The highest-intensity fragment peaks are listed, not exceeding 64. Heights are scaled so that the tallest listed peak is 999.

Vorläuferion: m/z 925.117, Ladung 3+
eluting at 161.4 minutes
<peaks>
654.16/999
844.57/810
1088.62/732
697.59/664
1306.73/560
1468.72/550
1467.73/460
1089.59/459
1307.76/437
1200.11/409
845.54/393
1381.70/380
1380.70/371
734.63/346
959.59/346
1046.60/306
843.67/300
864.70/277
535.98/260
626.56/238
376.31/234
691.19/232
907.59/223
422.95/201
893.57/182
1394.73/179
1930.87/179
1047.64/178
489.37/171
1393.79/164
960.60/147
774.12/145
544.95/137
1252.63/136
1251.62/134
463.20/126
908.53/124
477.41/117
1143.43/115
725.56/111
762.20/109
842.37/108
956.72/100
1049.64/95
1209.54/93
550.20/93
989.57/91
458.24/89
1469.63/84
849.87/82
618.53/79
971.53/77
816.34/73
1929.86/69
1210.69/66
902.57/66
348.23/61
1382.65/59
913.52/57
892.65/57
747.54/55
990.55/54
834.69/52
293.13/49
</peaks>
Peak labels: 376.31 = y1 +K(+229.16) | 489.37 = y2 +L | 618.53 = y3 +E | 747.54 = y4 +E | 844.57 = y5 +P | 422.95 = y5++ | 959.59 = y6 +D | 1046.60 = y7 +S | 1209.54 = y8 +Y | 1306.73 = y9 +P | 654.16 = y9++ | 1393.79 = y10 +S | 697.59 = y10++ | 762.20 = y11++ +E | 843.67 = y12++ +Y | 458.24 = b2 +(+229.16)-PM | 902.57 = b6 | 989.57 = b7 +S | 1088.62 = b8 +V | 544.95 = b8++ | 1251.62 = b9 +Y | 626.56 = b9++ | 1380.70 = b10 +E | 691.19 = b10++ | 1467.73 = b11 +S | 734.63 = b11++ | 864.70 = b13++ +PY | 1929.86 = b15 +SD | 1143.43 = b18++ +PEE | 834.69 = y12-H2O++ | 971.53 = b7-H2O | 725.56 = b11-H2O++ | 774.12 = b12-H2O++ | 956.72 = b15-H2O++ | 845.54 = y5 isotope | 960.60 = y6 isotope | 990.55 = b7 isotope | 1047.64 = y7 isotope | 1089.59 = b8 isotope | 1210.69 = y8 isotope | 1307.76 = y9 isotope | 1381.70 = b10 isotope | 1394.73 = y10 isotope
Hits: {"(+229.16)-PMPMDTSVYESPYSDPEELK(+229.16)": "99%"}
Intensity explained: 78%; Bond coverage: 15 of 19; Source protein: Tyrosine-protein kinase ZAP-70 (ZAP70, P43403); Taxon: Homo sapiens; Order taken from the database: P1-M2, P3-T6

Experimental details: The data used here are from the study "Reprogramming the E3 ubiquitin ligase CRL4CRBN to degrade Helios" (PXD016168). This sample is of Homo sapiens origin. The sample: run type: fraction series; strain: Jurkat; material: cells; health: T-cell acute lymphoblastic leukemia cell line; time: 4 hours; tmt channels: vehicle (DMSO) x3, ALV1 1 µM, ALV2 1 µM; fraction: 15. The peptides result from digestion with trypsin. MS instrument: Orbitrap Fusion Lumos | fragmentation: CID. Fragment m/z values are accurate only to about 0.5.